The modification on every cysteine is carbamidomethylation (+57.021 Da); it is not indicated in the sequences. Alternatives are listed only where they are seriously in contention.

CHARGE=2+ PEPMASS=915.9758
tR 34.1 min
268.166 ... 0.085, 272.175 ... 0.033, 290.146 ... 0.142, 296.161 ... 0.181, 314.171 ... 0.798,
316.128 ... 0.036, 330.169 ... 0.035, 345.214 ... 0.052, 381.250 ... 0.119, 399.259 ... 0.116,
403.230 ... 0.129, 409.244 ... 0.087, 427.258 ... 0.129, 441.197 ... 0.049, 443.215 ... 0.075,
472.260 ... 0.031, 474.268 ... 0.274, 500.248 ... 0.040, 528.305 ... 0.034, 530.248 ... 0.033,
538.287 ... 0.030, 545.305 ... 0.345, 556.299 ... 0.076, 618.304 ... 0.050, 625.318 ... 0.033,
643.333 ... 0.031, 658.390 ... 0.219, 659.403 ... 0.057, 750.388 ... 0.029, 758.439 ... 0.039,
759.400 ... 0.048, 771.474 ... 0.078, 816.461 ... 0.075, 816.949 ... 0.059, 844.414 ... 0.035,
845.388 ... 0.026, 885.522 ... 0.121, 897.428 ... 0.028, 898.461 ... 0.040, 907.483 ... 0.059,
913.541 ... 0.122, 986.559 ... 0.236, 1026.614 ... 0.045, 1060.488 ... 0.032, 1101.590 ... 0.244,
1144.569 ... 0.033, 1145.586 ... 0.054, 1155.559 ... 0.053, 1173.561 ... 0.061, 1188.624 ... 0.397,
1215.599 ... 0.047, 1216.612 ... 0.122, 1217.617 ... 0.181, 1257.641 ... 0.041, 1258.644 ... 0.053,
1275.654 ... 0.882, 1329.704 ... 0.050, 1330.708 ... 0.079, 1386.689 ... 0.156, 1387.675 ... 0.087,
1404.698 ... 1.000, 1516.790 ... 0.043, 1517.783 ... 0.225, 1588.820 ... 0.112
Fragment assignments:
y2	290.146
y3	403.230
y4	474.268
y5	545.305
y6	658.390
y7	771.474
y8	885.522
y9	986.559
y10	1101.590
y11	1188.624
y12	1275.654
y13	1404.698
y14	1517.783
y14++	759.400
y15	1588.820
b3	314.171
b4	427.258
b5	556.299
b6	643.333
b8	845.388
b10	1060.488
b11	1173.561
y12-H2O	1257.641
y13-H2O	1386.689
y13-NH3	1387.675
y14-H2O++	750.388
b3-H2O	296.161
b4-H2O	409.244
b5-H2O	538.287
b6-H2O	625.318
b11-H2O	1155.559
a4	399.259
a5	528.305
IES internal	330.169
y12-H2O 13C	1258.644
Proposed peptide: ELAIESSDTNLLAAIDR
ID confidence: 99%
PTMs: none | Formula: C77H131N21O30 | Organism: Myxococcus xanthus | Precursor neutral mass: 1829.937 Da | Order taken from the database: E1-L2, D16-R17

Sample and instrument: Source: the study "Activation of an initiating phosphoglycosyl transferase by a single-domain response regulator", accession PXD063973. The sample is from Myxococcus xanthus DK 1622. Recorded for this sample: strain: DK1622 background; material: cells. The proteins had been digested by trypsin. The fragmentation method was HCD, and the measurements were made on Orbitrap Exploris 480.